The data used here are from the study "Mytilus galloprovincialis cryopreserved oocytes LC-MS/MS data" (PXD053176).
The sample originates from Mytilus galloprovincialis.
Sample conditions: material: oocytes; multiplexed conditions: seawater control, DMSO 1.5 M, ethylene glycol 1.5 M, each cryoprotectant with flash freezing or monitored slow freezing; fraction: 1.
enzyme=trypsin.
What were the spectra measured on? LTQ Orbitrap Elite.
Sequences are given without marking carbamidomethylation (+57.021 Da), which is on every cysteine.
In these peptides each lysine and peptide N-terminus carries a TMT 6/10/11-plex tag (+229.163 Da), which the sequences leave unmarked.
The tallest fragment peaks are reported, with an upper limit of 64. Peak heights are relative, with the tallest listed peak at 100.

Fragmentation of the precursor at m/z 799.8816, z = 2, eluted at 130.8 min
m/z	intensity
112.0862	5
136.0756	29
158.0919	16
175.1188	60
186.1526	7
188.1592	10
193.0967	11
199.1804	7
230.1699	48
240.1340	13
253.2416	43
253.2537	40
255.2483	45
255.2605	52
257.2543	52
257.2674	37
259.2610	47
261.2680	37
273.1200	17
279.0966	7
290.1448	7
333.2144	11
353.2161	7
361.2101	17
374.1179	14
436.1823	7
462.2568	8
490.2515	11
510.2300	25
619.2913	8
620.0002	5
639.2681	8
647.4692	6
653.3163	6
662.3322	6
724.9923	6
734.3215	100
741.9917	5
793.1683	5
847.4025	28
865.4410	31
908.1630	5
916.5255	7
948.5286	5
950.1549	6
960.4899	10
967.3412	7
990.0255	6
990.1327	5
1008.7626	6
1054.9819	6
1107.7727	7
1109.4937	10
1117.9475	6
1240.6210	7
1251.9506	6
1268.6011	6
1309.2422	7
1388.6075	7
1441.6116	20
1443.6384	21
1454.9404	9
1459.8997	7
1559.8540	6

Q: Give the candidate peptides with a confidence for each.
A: MEEDLLEGYDR - very high, 99%

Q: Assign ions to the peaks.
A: 734.32 -> b4, 175.12 -> y1, 230.17 -> intact tag, 865.44 -> y7, 136.08 -> imm(Y), 847.40 -> b5, 510.23 -> y4, 361.21 -> b1, 273.12 -> y2-NH3, 158.09 -> y1-NH3, 374.12 -> internal EED, 490.25 -> b2, 333.21 -> a1, 960.49 -> b6, 462.26 -> a2, 639.27 -> y5, 619.29 -> b3, 436.18 -> y3-NH3, 290.14 -> y2, 112.09 -> imm(R-NH3)